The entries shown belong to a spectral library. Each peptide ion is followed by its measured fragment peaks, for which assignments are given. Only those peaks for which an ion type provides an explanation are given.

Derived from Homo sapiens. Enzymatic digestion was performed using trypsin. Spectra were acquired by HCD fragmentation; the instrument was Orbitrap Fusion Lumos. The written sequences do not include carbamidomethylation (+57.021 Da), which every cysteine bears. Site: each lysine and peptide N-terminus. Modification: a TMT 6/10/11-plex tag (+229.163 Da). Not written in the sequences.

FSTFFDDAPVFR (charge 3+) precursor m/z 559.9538
120.080	100	immonium F
158.091	3	y(1)-NH3
169.133	8	int PV-CO
175.118	14	y(1)
197.128	8	int PV
230.170	37	intact tag
235.106	3	int FD-CO
259.658	8	y(4)^2+
263.103	7	int FD
305.161	5	y(2)-NH3
322.188	4	y(2)
377.238	7	b(1)
378.131	3	int FDD
421.258	7	y(3)
464.272	9	b(2)
501.286	5	y(4)-NH3
518.309	45	y(4)
537.321	7	a(3)
547.308	17	b(3)-H2O
565.319	38	b(3)
589.345	24	y(5)
684.392	12	a(4)
694.376	6	b(4)-H2O
704.374	18	y(6)
712.387	35	b(4)
801.395	3	y(7)-H2O
819.399	15	y(7)
859.444	4	b(5)
966.460	3	y(8)
974.480	4	b(6)
1089.515	5	b(7)
1090.514	6	b(7) M+1
Conf.: 99%

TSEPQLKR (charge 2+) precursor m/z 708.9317
175.119	24	y(1)
230.170	43	intact tag
303.224	6	a(1)
331.218	14	b(1)
418.251	6	b(2)
435.791	25	y(5)^2+
519.300	14	a(3)
532.372	4	y(2)
547.294	34	b(3)
621.876	17	b(7)^2+
696.466	4	int PQLK
699.930	23	parent-H2O^2+
700.421	100	parent-NH3^2+
772.403	4	b(5)
853.548	12	y(5)-NH3
870.574	50	y(5)
885.497	7	b(6)
1086.649	21	y(7)
Conf.: 99%

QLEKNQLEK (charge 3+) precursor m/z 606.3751
230.171	100	intact tag
330.234	10	a(1)
358.230	27	b(1)
376.277	42	y(1)
471.316	11	b(2)
479.311	6	b(4)^2+
487.309	5	y(2)-H2O
505.320	21	y(2)
536.333	19	b(5)^2+
600.364	57	b(3)
609.388	21	y(6)^2+
618.404	21	y(3)
656.905	13	b(7)^2+
673.906	14	y(7)^2+
721.427	24	b(8)^2+
729.440	7	y(4)-NH3
730.443	48	y(8)^2+
746.459	9	y(4)
860.508	17	y(5)
Conf.: 99%

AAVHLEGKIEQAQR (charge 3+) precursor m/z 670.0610
110.071	44	immonium H
175.119	63	y(1)
230.170	100	intact tag
251.149	12	int HL
273.212	25	a(1)
301.207	48	b(1)
303.179	10	y(2)
304.690	40	b(4)^2+
344.249	13	a(2)
372.245	73	b(2)
374.215	12	y(3)
443.318	16	a(3)
471.314	99	b(3)
502.274	37	y(4)
579.844	43	y(8)^2+
580.350	47	y(8)^2+ M+1
608.372	53	b(4)
631.316	13	y(5)
632.892	14	b(8)^2+
644.369	16	y(9)^2+
664.389	38	parent-NH3^3+
700.905	22	y(10)^2+
701.406	25	y(10)^2+ M+1
721.455	19	b(5)
744.401	17	y(6)
769.436	34	y(11)^2+
769.937	50	y(11)^2+ M+1
818.972	16	y(12)^2+
819.469	24	y(12)^2+ M+1
850.498	17	b(6)
854.497	13	y(13)^2+
1158.671	15	y(8)
1159.683	17	y(8) M+1
1287.720	18	y(9)
1288.729	19	y(9) M+1
1400.811	12	y(10)
Conf.: 99%